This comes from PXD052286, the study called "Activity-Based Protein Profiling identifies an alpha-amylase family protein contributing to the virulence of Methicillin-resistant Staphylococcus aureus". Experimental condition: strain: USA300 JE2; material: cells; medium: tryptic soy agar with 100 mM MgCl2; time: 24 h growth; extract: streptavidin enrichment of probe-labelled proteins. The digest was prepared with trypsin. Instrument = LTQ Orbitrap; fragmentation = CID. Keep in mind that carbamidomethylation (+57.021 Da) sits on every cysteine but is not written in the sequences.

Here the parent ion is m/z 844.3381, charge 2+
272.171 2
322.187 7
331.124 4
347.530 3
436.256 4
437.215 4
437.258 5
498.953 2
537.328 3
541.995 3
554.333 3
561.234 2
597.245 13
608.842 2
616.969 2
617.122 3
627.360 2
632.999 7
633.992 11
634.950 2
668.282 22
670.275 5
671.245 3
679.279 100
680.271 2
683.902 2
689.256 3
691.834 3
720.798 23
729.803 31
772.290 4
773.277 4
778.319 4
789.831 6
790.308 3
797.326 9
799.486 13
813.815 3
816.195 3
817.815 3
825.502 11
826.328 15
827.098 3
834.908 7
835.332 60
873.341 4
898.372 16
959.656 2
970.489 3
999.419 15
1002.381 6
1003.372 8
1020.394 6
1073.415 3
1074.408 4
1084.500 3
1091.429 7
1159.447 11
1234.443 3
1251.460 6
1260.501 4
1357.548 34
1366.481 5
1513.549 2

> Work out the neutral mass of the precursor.
1686.662 Da, where the mass equals 2 times (m/z − 1.00728).

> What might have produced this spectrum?
DNTPTCTTEACDFR (very strong, 99%)

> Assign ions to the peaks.
  322.187 y2
  437.215 y3
  597.245 y4
  668.282 y5
  797.326 y6
  898.372 y7
  999.419 y8
  1159.447 y9
  1260.501 y10
  1357.548 y11
  679.279 y11^2+
  729.803 y12^2+
  331.124 b3
  689.256 b6
  790.308 b7
  1020.394 b9
  1091.429 b10
  1251.460 b11
  1366.481 b12
  1513.549 b13
  670.275 y11-H2O^2+
  720.798 y12-H2O^2+
  671.245 b6-H2O
  772.290 b7-H2O
  773.277 b7-NH3
  873.341 b8-H2O
  1002.381 b9-H2O
  1003.372 b9-NH3
  1073.415 b10-H2O
  1074.408 b10-NH3
  1234.443 b11-NH3
  835.332 prec-H2O^2+
  561.234 int. PTCTT

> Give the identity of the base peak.
m/z 679.279: y11^2+, the last 11 residues (PTCTTEACDFR), charge 2+.